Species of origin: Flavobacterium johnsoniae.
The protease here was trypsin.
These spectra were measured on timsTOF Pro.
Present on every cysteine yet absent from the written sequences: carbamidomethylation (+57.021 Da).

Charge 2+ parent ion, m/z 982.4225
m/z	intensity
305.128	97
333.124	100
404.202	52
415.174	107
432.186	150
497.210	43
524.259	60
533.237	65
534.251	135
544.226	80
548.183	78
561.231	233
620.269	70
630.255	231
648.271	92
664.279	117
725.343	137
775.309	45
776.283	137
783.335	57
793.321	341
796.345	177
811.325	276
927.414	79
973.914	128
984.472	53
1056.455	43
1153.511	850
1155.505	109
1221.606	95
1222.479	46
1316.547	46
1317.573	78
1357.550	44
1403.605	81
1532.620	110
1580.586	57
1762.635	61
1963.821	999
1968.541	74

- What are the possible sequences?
  NSMVESYPEMANSYWR
Match probability: 0.99

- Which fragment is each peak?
  y3 (524.259); y5 (725.343); y7 (927.414); y8 (1056.455); y9 (1153.511); y10 (1316.547); y11 (1403.605); y12 (1532.620); b3 (333.124); b4 (432.186); b5 (561.231); b6 (648.271); b7 (811.325); b6-H2O (630.255); b7-H2O (793.321); b11-NH3 (1222.479); a3 (305.128); a5 (533.237); a6 (620.269); a7 (783.335); prec-NH3²⁺ (973.914); prec (1963.821)

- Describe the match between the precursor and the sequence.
  The theoretical value, m/z 982.4193, yields a relative error of +3.3 ppm.

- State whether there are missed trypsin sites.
  No site was missed.

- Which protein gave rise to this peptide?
  Predicted amidohydrolase (SAMN05444388_10864, A0A1M5R9G8), residues 37 to 52 (other genes whose proteins hold it: 1).